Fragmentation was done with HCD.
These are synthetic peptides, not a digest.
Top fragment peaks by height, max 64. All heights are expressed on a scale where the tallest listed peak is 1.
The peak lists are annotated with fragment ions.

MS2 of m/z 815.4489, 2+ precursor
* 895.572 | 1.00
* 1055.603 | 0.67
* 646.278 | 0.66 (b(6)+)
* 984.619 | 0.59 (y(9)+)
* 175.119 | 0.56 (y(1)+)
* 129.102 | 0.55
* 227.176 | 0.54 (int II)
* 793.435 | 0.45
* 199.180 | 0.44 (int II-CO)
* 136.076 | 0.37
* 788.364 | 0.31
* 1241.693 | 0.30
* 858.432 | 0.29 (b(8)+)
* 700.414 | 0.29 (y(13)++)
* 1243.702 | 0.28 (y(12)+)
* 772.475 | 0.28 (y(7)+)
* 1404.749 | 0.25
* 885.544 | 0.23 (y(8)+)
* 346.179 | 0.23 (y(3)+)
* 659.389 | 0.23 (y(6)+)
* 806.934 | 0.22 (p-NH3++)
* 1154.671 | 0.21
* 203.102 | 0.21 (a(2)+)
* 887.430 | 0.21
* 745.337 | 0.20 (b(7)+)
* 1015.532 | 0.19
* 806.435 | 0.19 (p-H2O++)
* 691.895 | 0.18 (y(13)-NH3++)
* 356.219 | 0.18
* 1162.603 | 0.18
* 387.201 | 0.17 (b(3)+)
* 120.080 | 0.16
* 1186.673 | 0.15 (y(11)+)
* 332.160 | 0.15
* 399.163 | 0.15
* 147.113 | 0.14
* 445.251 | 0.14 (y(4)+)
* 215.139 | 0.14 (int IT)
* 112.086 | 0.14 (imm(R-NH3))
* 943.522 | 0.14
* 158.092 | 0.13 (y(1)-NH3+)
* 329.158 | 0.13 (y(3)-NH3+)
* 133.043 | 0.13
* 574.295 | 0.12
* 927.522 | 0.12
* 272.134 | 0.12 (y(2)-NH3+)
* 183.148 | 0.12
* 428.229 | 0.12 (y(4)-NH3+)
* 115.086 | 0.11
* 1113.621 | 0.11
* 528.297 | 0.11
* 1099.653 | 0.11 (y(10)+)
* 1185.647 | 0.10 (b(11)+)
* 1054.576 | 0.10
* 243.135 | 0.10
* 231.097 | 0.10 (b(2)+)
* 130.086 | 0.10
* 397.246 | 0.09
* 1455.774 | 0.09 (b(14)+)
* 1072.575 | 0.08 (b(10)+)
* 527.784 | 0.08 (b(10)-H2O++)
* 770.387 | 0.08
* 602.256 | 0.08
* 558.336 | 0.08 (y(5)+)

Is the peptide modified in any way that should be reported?
No, there is none to report.

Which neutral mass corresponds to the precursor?
It comes to 1628.883 Da, via (m/z − 1.00728) × 2.

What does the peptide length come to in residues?
Length: 15 residues.

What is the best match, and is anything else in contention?
TERGSDVIITLVGNR (high, 99%)